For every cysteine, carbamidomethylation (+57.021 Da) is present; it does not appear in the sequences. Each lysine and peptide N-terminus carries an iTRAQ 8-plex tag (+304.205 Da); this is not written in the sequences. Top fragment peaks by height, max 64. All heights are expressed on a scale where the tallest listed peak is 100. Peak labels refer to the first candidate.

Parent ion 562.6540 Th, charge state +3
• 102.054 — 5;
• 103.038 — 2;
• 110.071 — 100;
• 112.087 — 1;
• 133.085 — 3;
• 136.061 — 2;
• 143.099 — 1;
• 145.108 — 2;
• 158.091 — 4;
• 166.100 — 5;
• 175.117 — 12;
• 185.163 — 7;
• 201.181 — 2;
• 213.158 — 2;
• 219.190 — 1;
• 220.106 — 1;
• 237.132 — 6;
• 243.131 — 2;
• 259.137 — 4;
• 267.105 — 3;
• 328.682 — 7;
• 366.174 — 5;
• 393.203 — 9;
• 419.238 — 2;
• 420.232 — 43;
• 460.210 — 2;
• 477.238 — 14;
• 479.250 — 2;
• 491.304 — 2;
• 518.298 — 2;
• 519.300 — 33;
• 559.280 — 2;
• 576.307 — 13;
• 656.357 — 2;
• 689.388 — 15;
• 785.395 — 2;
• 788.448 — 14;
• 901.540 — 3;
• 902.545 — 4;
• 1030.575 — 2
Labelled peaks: {"y1+ +R": 175.117, "y5+": 477.238, "y6+ +V": 576.307, "y7+ +L": 689.388, "y8+ +V": 788.448, "y9+ +I": 901.540, "y10+ +E": 1030.575, "b1+ +D": 420.232, "b2+ +V": 519.300, "b3+ +H": 656.357, "b3++": 328.682, "b4+ +E": 785.395, "b4++": 393.203, "y1-NH3+": 158.091, "y2-NH3+": 259.137, "y5-NH3+": 460.210, "y6-NH3+": 559.280, "a2+": 491.304, "int IV-CO": 185.163, "int IV": 213.158, "int VH": 237.132, "int EI": 243.131, "int HE": 267.105, "int VHE": 366.174, "imm(E)": 102.054, "imm(H)": 110.071, "imm(R-NH3)": 112.087}
Call: DVHEIVLVGGSTR
Match probability: 99%
Other candidates: none close
PTMs: only the fixed ones; Elemental formula: C66[13C]7H124N21[15N]O23; Theoretical neutral mass: 1684.9415 Da; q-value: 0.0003; Neutral mass: 1684.940 Da

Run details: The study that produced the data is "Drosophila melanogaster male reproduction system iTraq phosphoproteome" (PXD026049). The origin of the sample is Drosophila melanogaster. Male reproductive systems (testis, accessory gland, ejaculatory duct and bulb) dissected; proteins extracted, digested, iTRAQ-labelled, phosphopeptides enriched with TiO2; LC-MS/MS on Q Exactive HF. Conditions of this sample: material: male reproductive system (testis, accessory gland, ejaculatory duct, ejaculatory bulb); extract: TiO2 phosphopeptide enrichment; mixed conditions: Wolbachia wMel-infected and uninfected males, 3 replicates each. Digested with trypsin. Acquired on Q Exactive HF with HCD.